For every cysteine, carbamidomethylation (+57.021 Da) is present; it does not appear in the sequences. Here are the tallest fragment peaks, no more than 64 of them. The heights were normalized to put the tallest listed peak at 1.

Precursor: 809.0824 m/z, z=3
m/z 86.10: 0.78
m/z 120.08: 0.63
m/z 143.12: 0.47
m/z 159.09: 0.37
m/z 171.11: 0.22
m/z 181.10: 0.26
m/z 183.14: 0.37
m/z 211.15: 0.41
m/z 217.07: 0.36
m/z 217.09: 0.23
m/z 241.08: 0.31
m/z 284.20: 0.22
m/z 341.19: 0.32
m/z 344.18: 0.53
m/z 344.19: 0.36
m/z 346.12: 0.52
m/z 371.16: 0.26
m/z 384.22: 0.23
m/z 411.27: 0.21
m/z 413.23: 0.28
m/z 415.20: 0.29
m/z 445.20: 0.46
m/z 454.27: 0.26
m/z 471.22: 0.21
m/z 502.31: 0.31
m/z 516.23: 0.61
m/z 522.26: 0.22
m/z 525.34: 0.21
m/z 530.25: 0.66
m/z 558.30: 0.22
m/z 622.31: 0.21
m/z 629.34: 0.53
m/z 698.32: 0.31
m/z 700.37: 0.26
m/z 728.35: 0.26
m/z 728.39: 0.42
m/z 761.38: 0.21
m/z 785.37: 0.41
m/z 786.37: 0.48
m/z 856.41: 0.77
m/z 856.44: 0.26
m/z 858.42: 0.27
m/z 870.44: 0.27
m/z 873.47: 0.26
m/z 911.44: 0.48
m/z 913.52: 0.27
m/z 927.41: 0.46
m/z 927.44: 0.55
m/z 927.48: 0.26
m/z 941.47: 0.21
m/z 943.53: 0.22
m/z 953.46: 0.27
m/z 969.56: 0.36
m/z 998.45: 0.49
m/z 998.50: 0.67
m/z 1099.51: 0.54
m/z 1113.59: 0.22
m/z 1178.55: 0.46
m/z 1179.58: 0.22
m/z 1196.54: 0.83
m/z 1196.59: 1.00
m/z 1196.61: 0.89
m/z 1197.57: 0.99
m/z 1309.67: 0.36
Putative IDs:
- SEEVALVQLFLPTAAAYTCVSR: 99%
Formula: C108H173N27O34S
Calculated mass: 2424.2359 Da
Precursor mass error: -4.3 ppm
Bonds covered: 12 of 21
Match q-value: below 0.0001
Protein: V-type proton ATPase 116 kDa subunit a 3 (TCIRG1, Q13488)
Residues: 7-28
Measured neutral mass: 2424.225 Da
Fragment annotation: 86.10 is imm(L/I) | 120.08 is imm(F) | 344.19 is y(3)-17 | 346.12 is b(3) | 445.20 is b(4) | 516.23 is b(5) | 622.31 is y(5) | 728.39 is b(7) | 785.37 is y(6) | 856.41 is y(7) | 856.44 is b(8) | 927.44 is y(8) | 1099.51 is y(10) | 1178.55 is y(11)-18 | 1179.58 is y(11)-17 | 1196.59 is y(11) | 1309.67 is y(12)

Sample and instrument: The sample originates from Homo sapiens. Peptides were generated by digestion with trypsin. Instrument: TripleTOF 5600.